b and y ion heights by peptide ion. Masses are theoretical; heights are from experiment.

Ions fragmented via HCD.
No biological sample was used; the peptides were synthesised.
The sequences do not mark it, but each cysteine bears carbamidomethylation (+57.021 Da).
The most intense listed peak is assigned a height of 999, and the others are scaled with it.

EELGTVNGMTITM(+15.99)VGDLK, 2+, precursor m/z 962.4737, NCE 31
147.113,843 (y(1))
259.092,884 (b(2))
260.197,895 (y(2))
375.224,201 (y(3))
429.198,280 (b(4))
432.245,437 (y(4))
530.246,86 (b(5))
678.349,277 (y(6))
779.397,330 (y(7))
892.481,315 (y(8))
993.529,525 (y(9))
1032.467,44 (b(10))
1181.590,309 (y(11))
1295.633,999 (y(12))
1394.702,60 (y(13))
1492.702,95 (b(14))
1495.750,15 (y(14))

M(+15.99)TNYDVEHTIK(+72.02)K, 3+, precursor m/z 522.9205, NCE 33
147.113,539 (y(1))
249.090,335 (b(2))
347.229,858 (y(2))
349.713,545 (y(5)^2)
363.133,65 (b(3))
414.235,279 (y(6)^2)
460.313,343 (y(3))
463.769,743 (y(7)^2)
521.282,992 (y(8)^2)
526.197,39 (b(4))
561.361,812 (y(4))
602.814,999 (y(9)^2)
641.224,66 (b(5))
659.836,672 (y(10)^2)
698.420,710 (y(5))
710.359,195 (y(11)^2)
740.292,24 (b(6))
827.462,562 (y(6))
869.335,41 (b(7))
926.531,298 (y(7))
1041.557,533 (y(8))
1204.621,145 (y(9))

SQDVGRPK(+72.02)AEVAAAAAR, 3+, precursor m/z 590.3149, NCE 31
175.119,153 (y(1))
194.619,4 (y(4)^2)
216.098,335 (b(2))
265.656,11 (y(6)^2)
317.193,17 (y(3))
331.125,154 (b(3))
388.230,56 (y(4))
430.193,7 (b(4))
459.267,114 (y(5))
470.746,2 (b(8)^2)
487.215,2 (b(5))
506.265,24 (b(9)^2)
530.305,231 (y(6))
563.814,26 (y(11)^2)
570.786,36 (b(10)^2)
629.373,76 (y(7))
641.865,34 (y(12)^2)
643.316,55 (b(6))
655.839,8 (b(12)^2)
670.376,261 (y(13)^2)
719.910,206 (y(14)^2)
758.416,45 (y(8))
777.423,999 (y(15)^2)
829.453,18 (y(9))
940.485,1 (b(8))
1011.522,10 (b(9))
1126.621,35 (y(11))
1140.564,47 (b(10))

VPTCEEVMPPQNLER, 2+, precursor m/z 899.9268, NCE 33
175.119,224 (y(1))
197.128,64 (b(2))
298.176,24 (b(3))
427.230,22 (y(7)^2)
531.289,35 (y(4))
587.249,54 (b(5))
716.292,245 (b(6))
756.400,84 (y(6))
815.360,115 (b(7))
850.393,47 (y(14)^2)
853.453,999 (y(7))
984.493,422 (y(8))
1083.562,185 (y(9))
1212.604,170 (y(10))
1341.647,116 (y(11))
1501.677,91 (y(12))
1602.725,116 (y(13))

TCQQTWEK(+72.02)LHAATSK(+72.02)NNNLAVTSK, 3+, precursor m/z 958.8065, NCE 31
147.113,227 (y(1))
234.145,412 (y(2))
335.193,999 (y(3))
390.144,5 (b(3))
434.261,424 (y(4))
505.298,333 (y(5))
567.748,57 (b(8)^2)
618.382,81 (y(6))
624.290,24 (b(9)^2)
732.425,68 (y(7))
805.330,35 (b(6))
814.424,382 (y(15)^2)
846.468,59 (y(8))
870.966,127 (y(16)^2)
957.954,6 (b(15)^2)
960.511,291 (y(9))
971.024,180 (y(17)^2)
1035.545,24 (y(18)^2)
1128.585,322 (y(19)^2)
1179.108,394 (y(20)^2)
1243.138,168 (y(21)^2)
1247.659,82 (y(11))
1307.167,276 (y(22)^2)
1348.707,303 (y(12))
1419.744,179 (y(13))
1490.781,232 (y(14))
1627.840,225 (y(15))
1740.924,23 (y(16))

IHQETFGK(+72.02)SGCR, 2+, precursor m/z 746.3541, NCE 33
175.119,87 (y(1))
251.150,999 (b(2))
379.209,317 (b(3))
508.251,58 (b(4))
609.299,43 (b(5))
736.341,55 (y(6))

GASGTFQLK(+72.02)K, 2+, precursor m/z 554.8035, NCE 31
129.066,753 (b(2))
147.113,999 (y(1))
216.098,287 (b(3))
273.119,60 (b(4))
347.229,643 (y(2))
368.224,152 (y(5)^2)
418.747,87 (y(6)^2)
447.258,8 (y(7)^2)
460.313,565 (y(3))
490.774,11 (y(8)^2)
521.235,45 (b(6))
526.293,15 (y(9)^2)
588.372,423 (y(4))
649.294,5 (b(7))
735.440,983 (y(5))
836.488,303 (y(6))
893.509,505 (y(7))
980.541,516 (y(8))

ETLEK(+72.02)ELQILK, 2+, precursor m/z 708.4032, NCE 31
147.113,854 (y(1))
231.098,313 (b(2))
260.197,640 (y(2))
344.182,70 (b(3))
373.281,319 (y(3))
472.295,62 (y(7)^2)
501.340,240 (y(4))
522.266,286 (b(8)^2)
536.816,115 (y(8)^2)
614.424,344 (y(5))
743.466,680 (y(6))
802.383,139 (b(6))
915.467,51 (b(7))
943.582,999 (y(7))
1072.625,344 (y(8))
1156.610,86 (b(9))
1185.709,92 (y(9))
1269.694,29 (b(10))